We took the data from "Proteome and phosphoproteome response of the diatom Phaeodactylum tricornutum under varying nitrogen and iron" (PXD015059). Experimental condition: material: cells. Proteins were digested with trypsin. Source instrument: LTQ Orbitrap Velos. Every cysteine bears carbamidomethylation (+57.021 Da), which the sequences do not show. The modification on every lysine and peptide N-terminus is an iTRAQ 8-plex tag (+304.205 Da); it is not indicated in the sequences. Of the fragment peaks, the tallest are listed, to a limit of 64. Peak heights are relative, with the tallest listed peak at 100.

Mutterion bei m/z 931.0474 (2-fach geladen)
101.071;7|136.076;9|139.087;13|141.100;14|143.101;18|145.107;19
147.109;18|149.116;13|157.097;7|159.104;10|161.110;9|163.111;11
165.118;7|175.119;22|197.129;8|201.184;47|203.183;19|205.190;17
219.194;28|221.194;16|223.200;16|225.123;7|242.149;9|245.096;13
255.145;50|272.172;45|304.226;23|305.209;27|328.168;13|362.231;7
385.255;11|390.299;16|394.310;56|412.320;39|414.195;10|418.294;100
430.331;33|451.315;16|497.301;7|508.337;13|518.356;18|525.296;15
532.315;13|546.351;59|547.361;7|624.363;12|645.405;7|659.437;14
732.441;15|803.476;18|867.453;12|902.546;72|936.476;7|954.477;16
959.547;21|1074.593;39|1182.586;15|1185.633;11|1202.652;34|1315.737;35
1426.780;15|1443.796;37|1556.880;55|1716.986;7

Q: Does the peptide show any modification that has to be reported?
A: No, none to report.

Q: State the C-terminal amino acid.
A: That is arginine (R).

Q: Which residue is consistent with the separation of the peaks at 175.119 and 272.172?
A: The spacing comes out at 97.053. That corresponds to proline (P), residue mass 97.053.

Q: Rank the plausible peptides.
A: LQLQGDVASLFLPR
P(correct): 0.99
Also possible: none

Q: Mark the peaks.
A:
101.07  imm. Q
175.12  y1
242.15  internal-QL
255.15  y2-NH3
272.17  y2
385.26  y3
390.30  a1
414.20  internal-LQGD
418.29  b1
518.36  a2
546.35  b2
645.41  y5
659.44  b3
732.44  y6
803.48  y7
902.55  y8
959.55  b6
1074.59  y10
1185.63  y11-NH3
1202.65  y11
1315.74  y12
1426.78  y13-NH3
1443.80  y13

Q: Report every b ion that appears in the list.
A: b1, b2, b3 and b6.

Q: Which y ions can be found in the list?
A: y1, y2, y3, y5, y6, y7, y8, y10, y11, y12 and y13.

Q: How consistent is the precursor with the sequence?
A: The m/z should be 931.0461 in theory, so the error is +1.4 ppm.